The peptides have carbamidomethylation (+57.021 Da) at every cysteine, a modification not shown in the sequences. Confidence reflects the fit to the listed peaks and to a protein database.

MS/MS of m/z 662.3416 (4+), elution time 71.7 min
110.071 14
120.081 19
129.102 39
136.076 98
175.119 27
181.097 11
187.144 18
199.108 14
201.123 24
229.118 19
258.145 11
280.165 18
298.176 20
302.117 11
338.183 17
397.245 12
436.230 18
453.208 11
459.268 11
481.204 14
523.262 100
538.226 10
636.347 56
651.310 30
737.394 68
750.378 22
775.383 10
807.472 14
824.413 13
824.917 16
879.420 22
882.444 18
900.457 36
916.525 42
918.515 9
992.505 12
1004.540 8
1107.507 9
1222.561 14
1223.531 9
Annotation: {"110.071": "Imm-H", "120.081": "Imm-F", "136.076": "Imm-Y", "175.119": "y1", "181.097": "PT-H2O internal", "199.108": "PT internal", "201.123": "a2", "229.118": "b2", "280.165": "PTV-H2O internal", "298.176": "PTV internal", "397.245": "PTVV internal", "436.230": "y3", "453.208": "a4", "481.204": "b4", "523.262": "y4", "538.226": "b5", "636.347": "y5", "651.310": "b6", "737.394": "y6", "750.378": "b7", "824.413": "b15++", "824.917": "b15++ iso1", "879.420": "b8", "882.444": "y7-H2O", "900.457": "y7", "992.505": "b9", "1222.561": "b11"}
Potential peptides:
* VEN[+0.9840]HGLVELDDKPTVVYTISNFR - 0.99
Mods: deamidation on N3; Monoisotopic mass: 2645.3337 Da; Error: +1.4 ppm; Explained intensity: 78%; Backbone bonds with an ion: 15 of 22; Source protein: Interphotoreceptor matrix proteoglycan 2 (IMPG2, Q9BZV3); Species: Homo sapiens; Order not fixed by the main ion series: V1-E2, N3-H4, K12-V15, N21-F22

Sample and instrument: Derived from Homo sapiens. Sample details: clinical group: histologically normal; time: adult; material: retina; extract: SDS-PAGE gel protein fractionation; method: gel fractionation, LTQ Orbitrap Elite; fraction: 03. Enzyme: trypsin. Ions fragmented via HCD.